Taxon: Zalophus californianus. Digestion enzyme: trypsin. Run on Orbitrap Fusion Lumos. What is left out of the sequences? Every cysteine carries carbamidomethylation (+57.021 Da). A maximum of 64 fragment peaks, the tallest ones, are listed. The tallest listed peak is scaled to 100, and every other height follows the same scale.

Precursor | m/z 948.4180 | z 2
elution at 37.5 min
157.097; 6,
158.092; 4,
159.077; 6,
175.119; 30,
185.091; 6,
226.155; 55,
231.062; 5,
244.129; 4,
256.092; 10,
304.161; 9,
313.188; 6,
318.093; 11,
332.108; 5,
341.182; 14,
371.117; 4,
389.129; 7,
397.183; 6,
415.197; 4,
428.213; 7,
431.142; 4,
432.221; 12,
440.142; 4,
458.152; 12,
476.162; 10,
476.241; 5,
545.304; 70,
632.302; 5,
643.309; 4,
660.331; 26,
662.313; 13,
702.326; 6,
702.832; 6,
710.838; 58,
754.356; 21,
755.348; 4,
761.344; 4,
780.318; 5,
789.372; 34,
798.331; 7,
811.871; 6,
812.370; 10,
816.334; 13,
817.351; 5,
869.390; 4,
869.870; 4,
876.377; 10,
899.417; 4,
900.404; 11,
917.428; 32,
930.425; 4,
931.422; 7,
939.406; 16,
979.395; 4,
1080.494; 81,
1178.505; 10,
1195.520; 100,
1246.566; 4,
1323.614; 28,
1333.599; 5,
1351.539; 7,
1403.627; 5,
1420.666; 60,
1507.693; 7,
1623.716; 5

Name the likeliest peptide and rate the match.
1. GTDDSPKDYQEDLQER	firm

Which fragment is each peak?
157.097 = internal-SP-CO, 158.092 = y1-NH3, 159.077 = b2, 175.119 = y1, 185.091 = internal-SP, 226.155 = internal-PK, 231.062 = internal-DD, 244.129 = internal-KD, 256.092 = b3-H2O, 304.161 = y2, 313.188 = internal-SPK, 318.093 = internal-DDS, 332.108 = internal-TDD, 341.182 = internal-PKD, 371.117 = b4-H2O, 389.129 = b4, 415.197 = y3-NH3, 428.213 = internal-DSPK, 432.221 = y3, 458.152 = b5-H2O, 476.162 = b5, 545.304 = y4, 632.302 = internal-PKDYQ, 643.309 = y5-NH3, 660.331 = y5, 662.313 = y10++, 702.326 = y11-NH3++, 702.832 = y11-NH3++ iso1, 710.838 = y11++, 754.356 = y12++, 761.344 = internal-PKDYQE, 789.372 = y6, 798.331 = b8-H2O, 811.871 = y13++, 812.370 = y13++ iso1, 816.334 = b8, 869.390 = y14++, 899.417 = y7-H2O, 900.404 = y7-NH3, 917.428 = y7, 939.406 = precursor-H2O++, 979.395 = b9, 1080.494 = y8, 1178.505 = y9-NH3, 1195.520 = y9, 1323.614 = y10, 1351.539 = b12, 1403.627 = y11-NH3, 1420.666 = y11, 1507.693 = y12